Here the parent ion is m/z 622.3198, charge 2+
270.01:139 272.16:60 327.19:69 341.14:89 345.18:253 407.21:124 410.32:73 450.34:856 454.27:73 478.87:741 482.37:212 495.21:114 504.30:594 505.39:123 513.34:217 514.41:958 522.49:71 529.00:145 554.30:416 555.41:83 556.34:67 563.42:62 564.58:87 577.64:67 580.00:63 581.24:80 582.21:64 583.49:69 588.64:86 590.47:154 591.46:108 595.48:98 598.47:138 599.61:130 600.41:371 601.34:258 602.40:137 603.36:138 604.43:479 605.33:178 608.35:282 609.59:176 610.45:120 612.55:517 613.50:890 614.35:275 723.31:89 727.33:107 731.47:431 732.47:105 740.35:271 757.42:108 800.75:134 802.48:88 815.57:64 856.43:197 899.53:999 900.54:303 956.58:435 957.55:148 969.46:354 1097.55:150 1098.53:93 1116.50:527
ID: DTAGPAINPM(ox)IK
Probability correct: 99%
Other contenders: none
Modified residues: oxidation on M10 | Calculated mass: 1242.6278 Da | Matched intensity: 58% | Cleavages seen: 8 of 11
Fragment matches: 327.19 is b4-H2O; 345.18 is b4; 407.21 is y3; 450.34 is y8++; 478.87 is y9++; 495.21 is b6-H2O; 504.30 is y4; 505.39 is y4 M+1; 513.34 is b6; 514.41 is y10++; 600.41 is y5-H2O; 608.35 is b7-H2O; 613.50 is precursor-H2O++; 723.31 is b8-NH3; 731.47 is y6; 732.47 is y6 M+1; 740.35 is b8; 802.48 is y7; 899.53 is y8; 900.54 is y8 M+1; 956.58 is y9; 957.55 is y9 M+1; 1097.55 is b11; 1098.53 is b11 M+1

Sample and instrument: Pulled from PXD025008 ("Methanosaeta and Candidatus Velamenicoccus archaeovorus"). Conditions of this sample: run type: fraction series; organism: Methanosaeta and Candidatus Velamenicoccus archaeovorus (enrichment culture); material: cells; medium: methanogenic medium with limonene as carbon source; fraction: gel slice 02. Cleavage enzyme: trypsin. Precursors were fragmented using CID; instrument: LTQ Orbitrap Velos. Fragment tolerance: 0.5 m/z.